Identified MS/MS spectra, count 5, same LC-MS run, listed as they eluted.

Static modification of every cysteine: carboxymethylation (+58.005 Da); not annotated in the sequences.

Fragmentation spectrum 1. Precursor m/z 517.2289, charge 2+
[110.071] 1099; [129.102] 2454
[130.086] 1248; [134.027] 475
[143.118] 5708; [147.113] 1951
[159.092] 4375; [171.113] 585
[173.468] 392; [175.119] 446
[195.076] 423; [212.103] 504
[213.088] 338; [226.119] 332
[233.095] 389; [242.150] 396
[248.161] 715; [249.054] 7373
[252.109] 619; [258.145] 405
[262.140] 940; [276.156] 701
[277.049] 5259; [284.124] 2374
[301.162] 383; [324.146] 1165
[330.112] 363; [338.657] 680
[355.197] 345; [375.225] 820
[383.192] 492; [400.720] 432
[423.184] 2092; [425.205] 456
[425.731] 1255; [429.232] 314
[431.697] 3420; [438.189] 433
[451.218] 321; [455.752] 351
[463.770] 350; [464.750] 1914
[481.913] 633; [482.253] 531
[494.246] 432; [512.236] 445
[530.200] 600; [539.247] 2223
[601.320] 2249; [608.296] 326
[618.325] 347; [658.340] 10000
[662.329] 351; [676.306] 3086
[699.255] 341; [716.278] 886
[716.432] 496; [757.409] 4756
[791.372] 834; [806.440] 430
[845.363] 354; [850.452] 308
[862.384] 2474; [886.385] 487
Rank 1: DCVGPEVEK
How sure: secure, 99%
Stretches of unproven order: D1-C2, P5-E6
Peak identities: [(147.113, "y1"), (276.156, "y2"), (375.225, "y3"), (601.320, "y5"), (301.162, "y5(2+)"), (658.340, "y6"), (757.409, "y7"), (277.049, "b2"), (129.102, "y1-H2O"), (130.086, "y1-NH3"), (258.145, "y2-H2O"), (249.054, "a2"), (284.124, "int(GPE)"), (383.192, "int(VGPE)")]
Looks chimeric with: GIWHNYDK (2+), giving b2 171.113, y2 262.140, y3 425.205, y4 539.247, b5 608.296, y5 676.306, y6 862.384, b7 886.385

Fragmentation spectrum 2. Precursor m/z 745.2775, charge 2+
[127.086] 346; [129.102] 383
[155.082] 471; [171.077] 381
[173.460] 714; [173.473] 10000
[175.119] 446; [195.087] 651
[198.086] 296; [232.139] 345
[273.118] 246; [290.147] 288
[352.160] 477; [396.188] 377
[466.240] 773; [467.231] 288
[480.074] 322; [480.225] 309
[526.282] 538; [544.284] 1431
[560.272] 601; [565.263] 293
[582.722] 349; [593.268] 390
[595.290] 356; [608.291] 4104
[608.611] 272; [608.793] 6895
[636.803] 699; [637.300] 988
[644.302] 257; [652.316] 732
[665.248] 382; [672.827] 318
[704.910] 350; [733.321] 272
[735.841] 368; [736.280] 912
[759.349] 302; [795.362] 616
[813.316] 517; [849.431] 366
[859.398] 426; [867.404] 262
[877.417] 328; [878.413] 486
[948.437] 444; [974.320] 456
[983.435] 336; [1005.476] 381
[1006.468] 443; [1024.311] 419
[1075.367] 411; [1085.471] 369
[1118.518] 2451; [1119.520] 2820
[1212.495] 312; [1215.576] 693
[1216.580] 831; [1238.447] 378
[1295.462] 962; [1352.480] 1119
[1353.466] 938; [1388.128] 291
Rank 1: HGGYTCACDSGFR
How sure: probable, 90%
Stretches of unproven order: Y4-C6, A7-D9, S10-F12
Peak identities: [(175.119, "y1"), (466.240, "y4"), (813.316, "y7"), (1238.447, "y10"), (1295.462, "y11"), (1352.480, "y12"), (195.087, "b2"), (1024.311, "b9")]

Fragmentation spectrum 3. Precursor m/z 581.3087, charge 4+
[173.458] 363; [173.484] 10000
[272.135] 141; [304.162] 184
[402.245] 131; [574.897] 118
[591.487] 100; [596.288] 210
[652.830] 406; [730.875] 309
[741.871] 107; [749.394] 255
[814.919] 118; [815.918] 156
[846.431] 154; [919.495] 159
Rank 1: VAHALAEGLGVIACIGEKLDER
How sure: probable, 90%
Stretches of unproven order: V1-G8, A13-I15, G16-D20, E21-R22
Peak identities: [(304.162, "y2"), (846.431, "y7"), (596.288, "y10(2+)"), (652.830, "y11(2+)"), (730.875, "y13(2+)"), (749.394, "b8"), (919.495, "b10")]

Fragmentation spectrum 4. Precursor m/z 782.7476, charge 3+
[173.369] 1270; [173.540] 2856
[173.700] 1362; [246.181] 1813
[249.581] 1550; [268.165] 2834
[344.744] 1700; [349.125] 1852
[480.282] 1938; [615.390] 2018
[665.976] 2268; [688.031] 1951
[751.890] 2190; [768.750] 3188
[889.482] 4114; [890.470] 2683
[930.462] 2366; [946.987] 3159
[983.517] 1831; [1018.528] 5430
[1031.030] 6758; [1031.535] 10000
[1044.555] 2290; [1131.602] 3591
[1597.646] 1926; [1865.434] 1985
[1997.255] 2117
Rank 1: ATLPAFDKEELLECIQQLVK
How sure: probable, 90%
Stretches of unproven order: A1-L3, P4-A5, F6-K8, E9-L11, C14-I15, Q17-L18, V19-K20
Peak identities: [(246.181, "y2"), (615.390, "y5"), (889.482, "y7"), (1018.528, "y8"), (1131.602, "y9"), (751.890, "y12(2+)"), (946.987, "y15(2+)"), (1031.030, "y17(2+)"), (930.462, "b16(2+)"), (268.165, "b3-H2O"), (1031.535, "y17(2+) 13C")]

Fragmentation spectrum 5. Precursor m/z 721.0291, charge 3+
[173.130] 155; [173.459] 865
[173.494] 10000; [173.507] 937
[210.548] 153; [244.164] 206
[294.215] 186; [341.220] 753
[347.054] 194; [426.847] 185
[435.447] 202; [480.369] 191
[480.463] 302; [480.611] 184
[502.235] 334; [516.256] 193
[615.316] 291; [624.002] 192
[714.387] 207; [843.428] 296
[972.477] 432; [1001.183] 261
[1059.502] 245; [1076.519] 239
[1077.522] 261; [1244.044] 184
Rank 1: TDVNKIEEFLEEVLCPPK
How sure: probable, 90%
Protein's organism: Sus scrofa | Stretches of unproven order: T1-F9, P17-K18
Peak identities: [(244.164, "y2"), (341.220, "y3"), (502.235, "y4"), (615.316, "y5"), (714.387, "y6"), (843.428, "y7"), (972.477, "y8"), (1076.519, "b9"), (1059.502, "b9-NH3"), (1077.522, "b9 13C")]

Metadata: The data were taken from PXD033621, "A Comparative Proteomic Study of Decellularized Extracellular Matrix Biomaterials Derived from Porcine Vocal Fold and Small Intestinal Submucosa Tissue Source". Sample from Sus scrofa. The study compares the proteomes of decellularized extracellular matrix (dECM) biomaterials from two porcine tissue sources. Native vocal fold tissue, vocal fold dECM, and a commercial small intestinal submucosa dECM were each analysed in six runs. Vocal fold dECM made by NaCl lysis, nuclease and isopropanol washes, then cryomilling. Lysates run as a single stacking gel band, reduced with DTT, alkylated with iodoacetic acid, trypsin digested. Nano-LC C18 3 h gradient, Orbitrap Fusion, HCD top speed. Recorded for this sample: material: vocal fold; treatment: native (not decellularized). The protein sample was treated with trypsin for digestion. Measurements were performed with Orbitrap Fusion as the instrument.